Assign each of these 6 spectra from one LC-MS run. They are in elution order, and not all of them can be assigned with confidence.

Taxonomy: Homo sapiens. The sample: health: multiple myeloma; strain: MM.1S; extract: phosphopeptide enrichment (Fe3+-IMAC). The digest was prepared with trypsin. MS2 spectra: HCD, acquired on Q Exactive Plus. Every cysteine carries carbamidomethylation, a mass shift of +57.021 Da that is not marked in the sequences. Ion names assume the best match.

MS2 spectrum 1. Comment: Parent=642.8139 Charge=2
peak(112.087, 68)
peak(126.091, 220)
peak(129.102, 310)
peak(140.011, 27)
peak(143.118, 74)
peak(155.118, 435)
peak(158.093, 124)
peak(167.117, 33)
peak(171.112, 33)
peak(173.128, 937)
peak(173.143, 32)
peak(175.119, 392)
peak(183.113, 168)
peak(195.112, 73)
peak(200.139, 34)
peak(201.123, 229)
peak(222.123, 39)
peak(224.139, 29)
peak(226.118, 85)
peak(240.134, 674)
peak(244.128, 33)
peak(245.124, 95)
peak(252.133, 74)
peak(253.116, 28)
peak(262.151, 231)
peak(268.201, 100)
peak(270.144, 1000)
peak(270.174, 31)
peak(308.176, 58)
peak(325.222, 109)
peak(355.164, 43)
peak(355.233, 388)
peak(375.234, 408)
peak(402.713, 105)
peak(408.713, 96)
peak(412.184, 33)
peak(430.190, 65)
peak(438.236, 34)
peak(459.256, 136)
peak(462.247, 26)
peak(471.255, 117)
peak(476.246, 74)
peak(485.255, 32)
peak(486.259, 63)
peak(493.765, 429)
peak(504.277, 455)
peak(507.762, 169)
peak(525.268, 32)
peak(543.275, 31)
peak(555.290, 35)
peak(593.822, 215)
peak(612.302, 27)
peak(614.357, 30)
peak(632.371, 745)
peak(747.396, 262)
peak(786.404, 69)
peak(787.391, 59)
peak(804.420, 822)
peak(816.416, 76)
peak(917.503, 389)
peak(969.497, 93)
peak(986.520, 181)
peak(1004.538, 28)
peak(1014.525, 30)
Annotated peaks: 112.09 [immonium R-NH3] | 143.12 [internal LG-CO] | 158.09 [y1-NH3] | 171.11 [internal LG] | 173.13 [a2] | 175.12 [y1] | 183.11 [b2-H2O] | 201.12 [b2] | 244.13 [internal DK] | 245.12 [y2-NH3] | 262.15 [y2] | 270.14 [b3-H3PO4] | 308.18 [y5-NH3++] | 375.23 [y3] | 402.71 [y7++] | 430.19 [internal GDKE] | 459.26 [y8++] | 493.77 [y9-H3PO4++] | 504.28 [y4] | 593.82 [parent-H3PO4++] | 614.36 [y5-H2O] | 632.37 [y5] | 747.40 [y6] | 786.40 [y7-H2O] | 787.39 [y7-NH3] | 804.42 [y7] | 917.50 [y8] | 986.52 [y9-H3PO4]
Shortlist: {"SLS[Phospho]LGDKEISR": "99%"}
Elemental formula: C50H90N15O22P
Calculated mass: 1283.6122 Da
Precursor neutral mass: 1283.613 Da

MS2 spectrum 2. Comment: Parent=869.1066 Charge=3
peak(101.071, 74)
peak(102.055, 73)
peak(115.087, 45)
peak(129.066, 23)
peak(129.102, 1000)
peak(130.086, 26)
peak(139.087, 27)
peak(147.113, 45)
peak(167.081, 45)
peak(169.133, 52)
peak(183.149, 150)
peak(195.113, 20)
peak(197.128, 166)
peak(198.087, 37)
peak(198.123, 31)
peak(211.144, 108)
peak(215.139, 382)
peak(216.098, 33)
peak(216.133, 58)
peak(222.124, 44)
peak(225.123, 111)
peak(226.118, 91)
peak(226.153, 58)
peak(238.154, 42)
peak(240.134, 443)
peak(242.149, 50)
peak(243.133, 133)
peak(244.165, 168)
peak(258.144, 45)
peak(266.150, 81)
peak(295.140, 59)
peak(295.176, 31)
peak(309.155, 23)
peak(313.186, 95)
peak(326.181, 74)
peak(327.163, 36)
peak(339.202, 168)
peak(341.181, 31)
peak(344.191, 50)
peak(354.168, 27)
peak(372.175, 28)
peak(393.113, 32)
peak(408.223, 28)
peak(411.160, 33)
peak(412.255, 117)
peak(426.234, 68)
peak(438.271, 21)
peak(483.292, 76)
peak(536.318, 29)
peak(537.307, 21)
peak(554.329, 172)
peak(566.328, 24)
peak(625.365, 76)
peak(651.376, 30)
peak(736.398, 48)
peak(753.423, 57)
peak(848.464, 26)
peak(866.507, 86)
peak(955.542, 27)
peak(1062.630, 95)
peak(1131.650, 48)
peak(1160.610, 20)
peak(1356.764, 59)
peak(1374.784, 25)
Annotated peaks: 101.07 [immonium Q] | 102.06 [a1] | 129.10 [y1-H2O] | 130.09 [y1-NH3] | 147.11 [y1] | 215.14 [a2] | 225.12 [b2-H2O] | 226.15 [y2-H2O] | 242.15 [y5-H3PO4++] | 243.13 [b2] | 244.17 [y2] | 313.19 [y3-H3PO4] | 326.18 [internal QSK-H2O] | 339.20 [internal PIQ] | 344.19 [internal QSK] | 354.17 [b3-H2O] | 372.18 [b3] | 393.11 [internal PQS[Phospho]] | 411.16 [y3] | 412.26 [y4-H3PO4] | 426.23 [internal PIQS] | 438.27 [internal PVIQ] | 483.29 [y5-H3PO4] | 554.33 [y6-H3PO4] | 625.37 [y7-H3PO4] | 651.38 [internal PIQSKP] | 753.42 [y8-H3PO4] | 866.51 [y9-H3PO4] | 1062.63 [y11-H3PO4] | 1160.61 [y11]
Shortlist: {"ELEKPIQSKPQS[Phospho]PVIQAAAVS[Phospho]PK": "85%", "ELEKPIQS[Phospho]KPQSPVIQAAAVS[Phospho]PK": "15%"}
Elemental formula: C109H187N29O40P2
Calculated mass: 2604.2965 Da
Precursor neutral mass: 2604.298 Da

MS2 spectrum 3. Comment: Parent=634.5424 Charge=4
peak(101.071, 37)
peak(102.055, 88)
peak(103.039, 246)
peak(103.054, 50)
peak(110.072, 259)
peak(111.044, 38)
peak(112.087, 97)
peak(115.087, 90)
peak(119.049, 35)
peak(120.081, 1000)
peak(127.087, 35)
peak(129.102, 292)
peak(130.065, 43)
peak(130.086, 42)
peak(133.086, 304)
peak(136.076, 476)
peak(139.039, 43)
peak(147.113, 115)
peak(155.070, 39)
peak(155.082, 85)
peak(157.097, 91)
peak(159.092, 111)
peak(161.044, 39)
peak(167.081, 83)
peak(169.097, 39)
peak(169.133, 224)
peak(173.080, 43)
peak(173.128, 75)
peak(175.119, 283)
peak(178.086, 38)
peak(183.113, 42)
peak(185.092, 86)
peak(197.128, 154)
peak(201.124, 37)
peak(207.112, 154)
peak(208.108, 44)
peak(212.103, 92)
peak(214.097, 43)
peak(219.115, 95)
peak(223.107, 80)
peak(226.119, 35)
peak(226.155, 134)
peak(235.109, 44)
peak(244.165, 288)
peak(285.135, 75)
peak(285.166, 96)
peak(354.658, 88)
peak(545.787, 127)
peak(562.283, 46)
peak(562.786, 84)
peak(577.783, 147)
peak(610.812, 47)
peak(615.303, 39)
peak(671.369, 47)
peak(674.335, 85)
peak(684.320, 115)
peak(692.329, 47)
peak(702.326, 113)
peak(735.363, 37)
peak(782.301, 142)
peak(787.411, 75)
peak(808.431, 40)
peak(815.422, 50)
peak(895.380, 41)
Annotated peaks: 101.07 [immonium Q] | 110.07 [immonium H] | 112.09 [immonium R-NH3] | 120.08 [immonium F] | 127.09 [internal PG-CO] | 129.10 [y1-H2O] | 130.09 [y1-NH3] | 136.08 [immonium Y] | 147.11 [y1] | 155.08 [internal PG] | 157.10 [y3-H2O++] | 167.08 [internal SP-H2O] | 173.13 [internal SL-CO] | 183.11 [internal SL-H2O] | 185.09 [internal SP] | 201.12 [internal SL] | 207.11 [internal AY-CO] | 212.10 [internal PGG] | 219.12 [internal FA] | 226.16 [y2-H2O] | 235.11 [internal AY] | 244.17 [y2] | 285.17 [b2] | 545.79 [y12-CH4SO++] | 577.78 [y12++] | 615.30 [b6-H3PO4] | 671.37 [y7-CH4SO] | 702.33 [b7-H3PO4] | 735.36 [y7] | 782.30 [b7-H2O] | 808.43 [y8-CH4SO] | 815.42 [b8-H3PO4] | 895.38 [b8-H2O]
Shortlist: {"RQS[Phospho]FGGSLFAYSPGGAHGM[Oxidation]LSSPK": "80%", "RQSFGGS[Phospho]LFAYSPGGAHGM[Oxidation]LSSPK": "5%"}
Precursor neutral mass: 2534.140 Da

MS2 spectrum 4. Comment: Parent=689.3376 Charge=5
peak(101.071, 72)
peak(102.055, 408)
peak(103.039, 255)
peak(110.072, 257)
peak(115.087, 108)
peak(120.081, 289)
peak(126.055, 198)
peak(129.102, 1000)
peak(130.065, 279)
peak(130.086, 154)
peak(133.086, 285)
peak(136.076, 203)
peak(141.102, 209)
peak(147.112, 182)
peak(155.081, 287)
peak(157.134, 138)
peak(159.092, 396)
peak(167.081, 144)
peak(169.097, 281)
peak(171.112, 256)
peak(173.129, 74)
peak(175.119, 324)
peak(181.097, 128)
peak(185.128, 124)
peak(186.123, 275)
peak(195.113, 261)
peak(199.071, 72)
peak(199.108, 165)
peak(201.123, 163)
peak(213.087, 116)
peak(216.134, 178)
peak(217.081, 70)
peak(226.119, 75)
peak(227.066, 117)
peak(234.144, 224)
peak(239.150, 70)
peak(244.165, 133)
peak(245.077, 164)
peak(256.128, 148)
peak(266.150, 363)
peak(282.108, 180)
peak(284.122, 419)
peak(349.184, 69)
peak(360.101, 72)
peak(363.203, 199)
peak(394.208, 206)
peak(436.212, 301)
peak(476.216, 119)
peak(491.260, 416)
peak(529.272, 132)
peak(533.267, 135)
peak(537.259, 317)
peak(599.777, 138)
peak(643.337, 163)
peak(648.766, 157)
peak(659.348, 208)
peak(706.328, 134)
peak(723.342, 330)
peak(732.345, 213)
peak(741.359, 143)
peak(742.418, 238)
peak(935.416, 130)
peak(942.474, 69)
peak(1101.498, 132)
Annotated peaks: 101.07 [immonium Q] | 102.06 [immonium E] | 159.09 [immonium W] | 175.12 [y1] | 199.11 [b2-NH3] | 216.13 [b2] | 226.12 [internal APG] | 266.15 [internal PPA] | 284.12 [internal PGE] | 349.18 [y3] | 363.20 [internal PPPA] | 394.21 [internal PPAQ] | 436.21 [y4] | 491.26 [internal PPPAQ] | 537.26 [y5] | 599.78 [y11-H3PO4++] | 643.34 [b7] | 648.77 [y11++] | 706.33 [y6-NH3] | 723.34 [y6] | 732.35 [y14-H3PO4++] | 742.42 [b8] | 935.42 [y8] | 1101.50 [y10-H3PO4]
Shortlist: {"SKEAAVGVPPPAQPAPGEPTPPAPPS[Phospho]PDWTSSSR": "90%"}
Elemental formula: C149H229N40O52P
Calculated mass: 3441.6242 Da
Precursor neutral mass: 3441.652 Da

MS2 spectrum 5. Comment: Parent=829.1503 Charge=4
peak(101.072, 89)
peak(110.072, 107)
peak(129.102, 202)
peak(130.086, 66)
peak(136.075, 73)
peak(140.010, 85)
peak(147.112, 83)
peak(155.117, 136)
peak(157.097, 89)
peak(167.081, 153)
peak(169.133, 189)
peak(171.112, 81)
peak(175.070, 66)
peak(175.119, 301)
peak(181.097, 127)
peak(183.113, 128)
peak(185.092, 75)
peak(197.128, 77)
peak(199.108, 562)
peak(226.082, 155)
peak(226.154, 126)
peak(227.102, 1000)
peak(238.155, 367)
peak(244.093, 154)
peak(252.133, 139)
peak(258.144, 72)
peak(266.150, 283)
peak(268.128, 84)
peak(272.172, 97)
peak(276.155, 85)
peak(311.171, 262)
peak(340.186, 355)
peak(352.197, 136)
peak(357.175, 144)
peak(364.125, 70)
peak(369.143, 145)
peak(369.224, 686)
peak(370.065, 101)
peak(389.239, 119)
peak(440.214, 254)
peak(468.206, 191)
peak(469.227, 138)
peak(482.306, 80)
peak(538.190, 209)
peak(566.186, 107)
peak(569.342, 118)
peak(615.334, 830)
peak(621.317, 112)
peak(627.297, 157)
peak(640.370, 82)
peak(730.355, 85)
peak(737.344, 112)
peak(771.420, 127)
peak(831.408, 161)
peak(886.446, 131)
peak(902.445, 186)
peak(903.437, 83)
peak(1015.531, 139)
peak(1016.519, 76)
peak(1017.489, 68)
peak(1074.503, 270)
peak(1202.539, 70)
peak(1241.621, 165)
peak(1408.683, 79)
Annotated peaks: 129.10 [y1-H2O] | 130.09 [y1-NH3] | 147.11 [y1] | 175.07 [a2] | 258.14 [y2-H2O] | 276.16 [y2] | 340.19 [internal PEL] | 357.18 [y6-NH3++] | 364.13 [internal S[Phospho]PV] | 369.14 [b4-H3PO4] | 370.07 [b3] | 389.24 [y3] | 468.21 [b5-H3PO4] | 469.23 [internal PELE] | 538.19 [a5] | 566.19 [b5] | 615.33 [y5] | 621.32 [y11++] | 627.30 [internal PELATD] | 730.36 [y6] | 737.34 [b8-H3PO4] | 831.41 [y7] | 902.45 [y8] | 1015.53 [y9] | 1241.62 [y11]
Shortlist: {"SDS[Phospho]PVPTAPTSGGPKPSTASAVPELATDPELEK": "75%", "S[Phospho]DSPVPTAPTSGGPKPSTASAVPELATDPELEK": "15%"}
Precursor neutral mass: 3312.572 Da

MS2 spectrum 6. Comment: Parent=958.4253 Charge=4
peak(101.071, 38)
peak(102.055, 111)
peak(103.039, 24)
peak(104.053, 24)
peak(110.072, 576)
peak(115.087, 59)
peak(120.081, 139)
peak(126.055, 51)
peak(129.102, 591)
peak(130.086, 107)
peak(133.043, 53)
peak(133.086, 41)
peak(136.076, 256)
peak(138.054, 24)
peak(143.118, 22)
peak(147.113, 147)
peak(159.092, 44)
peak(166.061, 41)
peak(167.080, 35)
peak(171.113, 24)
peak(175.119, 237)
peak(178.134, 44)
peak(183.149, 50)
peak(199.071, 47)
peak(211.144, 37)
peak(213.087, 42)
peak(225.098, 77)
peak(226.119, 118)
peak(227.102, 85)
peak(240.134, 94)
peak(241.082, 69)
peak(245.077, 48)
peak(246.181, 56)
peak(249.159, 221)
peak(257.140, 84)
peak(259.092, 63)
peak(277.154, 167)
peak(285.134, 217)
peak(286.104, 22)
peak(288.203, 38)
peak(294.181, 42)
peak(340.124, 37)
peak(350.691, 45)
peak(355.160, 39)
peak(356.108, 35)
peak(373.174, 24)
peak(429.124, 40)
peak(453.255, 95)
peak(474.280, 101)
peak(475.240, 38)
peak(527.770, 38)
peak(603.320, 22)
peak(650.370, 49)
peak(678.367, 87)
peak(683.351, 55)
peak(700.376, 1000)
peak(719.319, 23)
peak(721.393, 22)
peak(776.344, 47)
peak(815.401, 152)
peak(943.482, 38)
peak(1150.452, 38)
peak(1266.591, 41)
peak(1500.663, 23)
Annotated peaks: 101.07 [immonium Q] | 102.06 [immonium E] | 104.05 [immonium M] | 110.07 [immonium H] | 120.08 [immonium F] | 133.04 [immonium C(cam)] | 136.08 [immonium Y] | 159.09 [immonium W] | 175.12 [y1] | 183.15 [internal LP-CO] | 211.14 [internal LP] | 213.09 [internal DP] | 225.10 [internal HS] | 226.12 [internal PQ] | 227.10 [internal PE] | 245.08 [internal ED] | 249.16 [a2] | 257.14 [internal FH-CO] | 277.15 [b2] | 285.13 [internal FH] | 288.20 [y2] | 340.12 [internal HSD] | 350.69 [y5++] | 355.16 [internal PQE] | 373.17 [internal DEK] | 474.28 [y3] | 527.77 [y8-H2O++] | 603.32 [y4] | 683.35 [y5-NH3] | 700.38 [y5] | 721.39 [internal PLRPQE] | 815.40 [y6] | 1500.66 [y12-H3PO4]
Shortlist: {"LYFHSDTCLPLRPQEM[Oxidation]EVDS[Phospho]EDEKDPEWLR": "40%", "LYFHS[Phospho]DTCLPLRPQEM[Oxidation]EVDSEDEKDPEWLR": "35%", "LYFHSDT[Phospho]CLPLRPQEM[Oxidation]EVDSEDEKDPEWLR": "15%"}
Precursor neutral mass: 3829.672 Da